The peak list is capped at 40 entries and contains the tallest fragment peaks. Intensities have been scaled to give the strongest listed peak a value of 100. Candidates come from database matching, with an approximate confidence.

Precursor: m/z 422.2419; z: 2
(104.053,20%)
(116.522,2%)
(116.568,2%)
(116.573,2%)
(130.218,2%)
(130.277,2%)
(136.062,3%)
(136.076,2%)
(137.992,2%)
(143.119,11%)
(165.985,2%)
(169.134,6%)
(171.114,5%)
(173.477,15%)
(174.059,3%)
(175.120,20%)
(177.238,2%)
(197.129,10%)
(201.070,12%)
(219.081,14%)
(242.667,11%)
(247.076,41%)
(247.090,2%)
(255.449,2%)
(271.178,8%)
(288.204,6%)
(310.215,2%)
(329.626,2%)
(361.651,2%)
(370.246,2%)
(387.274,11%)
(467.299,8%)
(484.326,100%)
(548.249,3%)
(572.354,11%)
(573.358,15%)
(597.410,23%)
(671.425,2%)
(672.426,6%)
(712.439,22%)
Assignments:
- y4, 484.326
- b2, 247.076
- y5, 597.410
- y6, 712.439
- y1, 175.120
- imm. M, 104.053
- a2, 219.081
- y4^2+, 242.667
- y3, 387.274
- internal-PV, 197.129
- y2-NH3, 271.178
- y4-NH3, 467.299
- internal-PV-CO, 169.134
- y2, 288.204
- internal-IPV, 310.215
- y3-NH3, 370.246
Interpretation: MDIPVIR
Est. probability: 99%
Close rivals: none
Mods: none
Calculated monoisotopic mass: 842.4684 Da
Precursor mass error: +1.0 ppm
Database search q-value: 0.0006
Precursor neutral mass: 842.469 Da
Stretches of unproven order: none

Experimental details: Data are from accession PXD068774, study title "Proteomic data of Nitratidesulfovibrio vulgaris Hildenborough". The sample was taken from Nitratidesulfovibrio vulgaris str. Hildenborough. Recorded for this sample: strain: Hildenborough DSM 644; material: whole cell pellet; treatment: no sulfamethoxazole; dose: 0 µM; medium: hydrogen, acetate, sulfate; time: day 31, late stationary phase; extract: tryptic digest of crude extract. Enzymatic digestion was performed using trypsin. The mass spectrometer used was Orbitrap Fusion, with HCD as the fragmentation method.